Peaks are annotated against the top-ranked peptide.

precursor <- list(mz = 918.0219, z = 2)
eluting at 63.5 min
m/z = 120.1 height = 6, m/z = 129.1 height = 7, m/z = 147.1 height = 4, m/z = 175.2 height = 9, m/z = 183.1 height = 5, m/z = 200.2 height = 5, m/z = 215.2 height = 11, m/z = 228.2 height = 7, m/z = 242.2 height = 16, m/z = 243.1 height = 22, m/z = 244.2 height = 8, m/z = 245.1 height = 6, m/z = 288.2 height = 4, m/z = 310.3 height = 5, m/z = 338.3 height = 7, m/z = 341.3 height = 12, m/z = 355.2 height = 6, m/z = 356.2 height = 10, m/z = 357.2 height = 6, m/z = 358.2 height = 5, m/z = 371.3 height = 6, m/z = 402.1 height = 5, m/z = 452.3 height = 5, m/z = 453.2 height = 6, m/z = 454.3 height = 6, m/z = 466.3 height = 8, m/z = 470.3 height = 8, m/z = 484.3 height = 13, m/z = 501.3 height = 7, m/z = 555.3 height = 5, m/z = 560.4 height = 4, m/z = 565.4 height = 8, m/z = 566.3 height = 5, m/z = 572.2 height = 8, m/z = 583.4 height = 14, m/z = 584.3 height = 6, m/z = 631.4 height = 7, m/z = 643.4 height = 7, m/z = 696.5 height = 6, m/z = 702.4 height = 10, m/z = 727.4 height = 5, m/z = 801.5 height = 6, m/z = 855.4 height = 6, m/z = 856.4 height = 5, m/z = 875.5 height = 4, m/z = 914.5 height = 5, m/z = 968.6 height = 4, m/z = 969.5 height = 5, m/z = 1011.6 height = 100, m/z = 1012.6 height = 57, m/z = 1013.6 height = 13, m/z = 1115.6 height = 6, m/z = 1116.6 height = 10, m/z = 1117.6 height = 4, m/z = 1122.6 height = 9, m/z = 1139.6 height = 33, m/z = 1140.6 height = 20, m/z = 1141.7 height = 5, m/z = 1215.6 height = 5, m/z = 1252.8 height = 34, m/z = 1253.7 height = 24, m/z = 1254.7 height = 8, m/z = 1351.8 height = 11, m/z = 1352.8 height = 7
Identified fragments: 175.2 -> y1 +R, 560.4 -> y4 +QQE, 631.4 -> y5 +A, 702.4 -> y6 +A, 801.5 -> y7 +V, 914.5 -> y8 +I, 1011.6 -> y9 +P, 1139.6 -> y10 +Q, 1252.8 -> y11 +L, 1351.8 -> y12 +V, 243.1 -> b2 +EL, 356.2 -> b3 +I, 484.3 -> b4 +Q, 583.4 -> b5 +V, 696.5 -> b6 +L, 1122.6 -> y10-NH3, 338.3 -> b3-H2O, 466.3 -> b4-H2O, 565.4 -> b5-H2O, 1115.6 -> b10-H2O, 215.2 -> a2, 555.3 -> a5, 584.3 -> b5 M+1, 1012.6 -> y9 M+1, 1140.6 -> y10 M+1, 1253.7 -> y11 M+1, 1352.8 -> y12 M+1
Peptide call: ELIQVLQPIVAAQQER, probability 99%
Modified residues: none | Calculated mass: 1834.0312 Da | Error: -1.1 ppm | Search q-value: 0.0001 | From protein: Tryptophan--tRNA ligase, cytoplasmic (A0A913XCH3) | Protein positions: 396-411 | Taxon: Exaiptasia diaphana

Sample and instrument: Species of origin: Exaiptasia diaphana. Conditions of this sample: material: host tissue fraction (symbionts removed). Protease: trypsin. The mass spectrometer used was Orbitrap Fusion Lumos, with HCD as the fragmentation method. Low-resolution MS/MS; allow 0.5 m/z on fragment masses.